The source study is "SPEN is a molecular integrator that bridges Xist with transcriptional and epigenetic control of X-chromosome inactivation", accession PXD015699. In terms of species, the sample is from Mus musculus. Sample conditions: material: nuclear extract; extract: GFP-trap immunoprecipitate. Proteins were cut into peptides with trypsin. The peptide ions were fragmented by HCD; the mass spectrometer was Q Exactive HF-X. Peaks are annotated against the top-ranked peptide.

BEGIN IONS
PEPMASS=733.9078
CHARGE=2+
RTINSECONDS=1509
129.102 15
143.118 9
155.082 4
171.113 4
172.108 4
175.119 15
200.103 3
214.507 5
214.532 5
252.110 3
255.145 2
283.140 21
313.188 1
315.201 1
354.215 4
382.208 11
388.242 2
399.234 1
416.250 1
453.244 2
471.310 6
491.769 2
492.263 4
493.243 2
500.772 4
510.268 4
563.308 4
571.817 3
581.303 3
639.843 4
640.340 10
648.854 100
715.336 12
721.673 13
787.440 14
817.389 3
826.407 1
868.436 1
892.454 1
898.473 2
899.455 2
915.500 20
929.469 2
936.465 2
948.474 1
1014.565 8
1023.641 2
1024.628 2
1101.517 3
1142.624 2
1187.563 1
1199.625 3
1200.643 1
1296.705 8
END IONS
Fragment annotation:
y1 175.119
y4 471.310
y8 787.440
y9 915.500
y10 1014.565
y11 1142.624
y11++ 571.817
y13 1296.705
y13++ 648.854
b2 171.113
b5 453.244
y9-NH3 898.473
y11-NH3++ 563.308
y13-H2O++ 639.843
y13-NH3++ 640.340
a2 143.118
int. PG 155.082
int. QA-CO 172.108
int. QA 200.103
int. PGQ 283.140
int. VPGQ 382.208
int. PGQVQ 510.268
int. PGQVQA 581.303
Peptide call: AVPGQVQASGTPAKR
Match confidence: 99%
Modified residues: none; Mass error: +0.6 ppm; Explained intensity: 72%; Cleavages seen: 7 of 14; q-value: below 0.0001; From protein: Active regulator of SIRT1 (Rps19bp1, Q8C6B9); Neutral mass: 1465.801 Da